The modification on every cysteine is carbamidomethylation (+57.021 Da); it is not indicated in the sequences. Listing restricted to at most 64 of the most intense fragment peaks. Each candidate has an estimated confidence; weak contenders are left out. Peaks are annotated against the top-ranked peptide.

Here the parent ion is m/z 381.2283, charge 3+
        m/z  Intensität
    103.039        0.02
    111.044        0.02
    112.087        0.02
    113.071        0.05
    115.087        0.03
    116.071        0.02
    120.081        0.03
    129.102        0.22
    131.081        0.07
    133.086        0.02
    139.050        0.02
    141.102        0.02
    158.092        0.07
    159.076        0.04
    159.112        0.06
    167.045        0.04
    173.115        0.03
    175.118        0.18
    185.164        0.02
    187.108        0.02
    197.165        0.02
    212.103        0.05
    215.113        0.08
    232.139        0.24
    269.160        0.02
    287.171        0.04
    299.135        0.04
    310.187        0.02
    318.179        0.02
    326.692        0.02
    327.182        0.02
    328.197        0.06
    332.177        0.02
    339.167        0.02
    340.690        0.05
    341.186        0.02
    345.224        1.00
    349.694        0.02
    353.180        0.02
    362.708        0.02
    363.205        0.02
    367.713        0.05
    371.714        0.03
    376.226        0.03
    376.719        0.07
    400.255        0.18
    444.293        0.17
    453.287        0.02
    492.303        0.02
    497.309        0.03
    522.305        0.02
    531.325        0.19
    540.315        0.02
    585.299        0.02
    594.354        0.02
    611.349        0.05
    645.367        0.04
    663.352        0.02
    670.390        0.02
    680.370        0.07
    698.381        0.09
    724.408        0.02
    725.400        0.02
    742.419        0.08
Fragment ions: 112.09 [imm. R-NH3] | 131.08 [a2+] | 158.09 [y1-NH3+] | 159.08 [b2+] | 159.11 [internal SV-CO] | 173.12 [y3++] | 175.12 [y1+] | 187.11 [internal SV] | 212.10 [internal PN] | 215.11 [y2-NH3+] | 232.14 [y2+] | 269.16 [b3-H2O+] | 287.17 [b3+] | 299.14 [internal PNS] | 328.20 [y3-NH3+] | 340.69 [b7-H2O++] | 345.22 [y3+] | 349.69 [b7++] | 362.71 [y7-H2O++] | 371.71 [y7++] | 400.26 [b4+] | 444.29 [y4+] | 492.30 [y9++] | 497.31 [b5+] | 531.33 [y5+] | 611.35 [b6+] | 645.37 [y6+] | 670.39 [a7+] | 680.37 [b7-H2O+] | 698.38 [b7+] | 724.41 [y7-H2O+] | 742.42 [y7+]
Match: GTKLPNSVLGR, 99%
Modified residues: none | Theoretical neutral mass: 1140.6615 Da | Protein: EH domain-containing protein 2 (EHD2, Q9NZN4) | Neutral mass: 1140.663 Da | Residues the ladder does not order: G1-T2

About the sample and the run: The specimen is from Homo sapiens. The sample: strain: HCC1143; material: cells; extract: HLA class I bound peptides (immunoprecipitation); method: Q Exactive. Ion dissociation was performed by HCD.